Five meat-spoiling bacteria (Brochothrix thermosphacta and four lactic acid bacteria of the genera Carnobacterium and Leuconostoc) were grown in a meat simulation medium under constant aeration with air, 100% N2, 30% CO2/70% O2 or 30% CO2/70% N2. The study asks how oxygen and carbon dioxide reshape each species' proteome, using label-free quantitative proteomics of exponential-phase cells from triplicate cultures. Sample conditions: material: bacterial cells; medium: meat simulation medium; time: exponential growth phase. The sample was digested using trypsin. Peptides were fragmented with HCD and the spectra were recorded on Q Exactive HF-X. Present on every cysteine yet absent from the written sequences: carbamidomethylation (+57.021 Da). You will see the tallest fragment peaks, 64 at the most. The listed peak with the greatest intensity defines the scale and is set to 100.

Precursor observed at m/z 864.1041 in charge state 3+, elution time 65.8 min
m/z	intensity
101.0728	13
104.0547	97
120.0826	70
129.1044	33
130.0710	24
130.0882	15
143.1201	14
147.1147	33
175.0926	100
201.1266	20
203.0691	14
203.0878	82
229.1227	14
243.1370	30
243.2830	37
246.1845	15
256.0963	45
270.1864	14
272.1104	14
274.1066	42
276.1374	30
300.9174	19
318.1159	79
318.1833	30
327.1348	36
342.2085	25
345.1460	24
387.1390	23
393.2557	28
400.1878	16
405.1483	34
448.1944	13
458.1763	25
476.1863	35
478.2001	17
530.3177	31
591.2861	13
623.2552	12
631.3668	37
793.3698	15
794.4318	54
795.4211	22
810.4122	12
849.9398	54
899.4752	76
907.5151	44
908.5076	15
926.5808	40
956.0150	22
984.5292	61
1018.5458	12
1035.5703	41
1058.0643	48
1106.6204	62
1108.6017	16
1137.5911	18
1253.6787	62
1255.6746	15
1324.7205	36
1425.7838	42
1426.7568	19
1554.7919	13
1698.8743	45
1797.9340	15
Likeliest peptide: MADSAFGIVGSETAFAQLYTHFVK (0.99)
Mods: none | Explained intensity: 79% | Cleavages seen: 20 of 23 | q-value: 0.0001 | From protein: Dihydroorotase (pyrC, A0A1D2LDK1) | Residues: 321-344 | Species: Brochothrix thermosphacta | Measured neutral mass: 2589.290 Da | Residues whose order the peaks leave open: M1-A2, G10-E12
Peaks accounted for:
ion	m/z
y1	147.11
y2	246.18
y3	393.26
y4	530.32
y5	631.37
y6	794.43
y7	907.52
y8	1035.57
y9	1106.62
y10	1253.68
y11	1324.72
y12	1425.78
y15	1698.87
y15²⁺	849.94
y16	1797.93
y16²⁺	899.48
y17²⁺	956.02
y18²⁺	984.53
y19²⁺	1058.06
b2	203.09
b3	318.12
b4	405.15
b5	476.19
b6	623.26
b8	793.37
y1-H2O	129.10
y1-NH3	130.09
y8-NH3	1018.55
b4-H2O	387.14
b5-H2O	458.18
a2	175.09
a5	448.19
internal DS	203.07
internal ADS-H2O	256.10
internal GIV	270.19
internal ADS	274.11
internal AFG	276.14
internal FGI	318.18
internal ADSA	345.15
Q immonium	101.07
M immonium	104.05
F immonium	120.08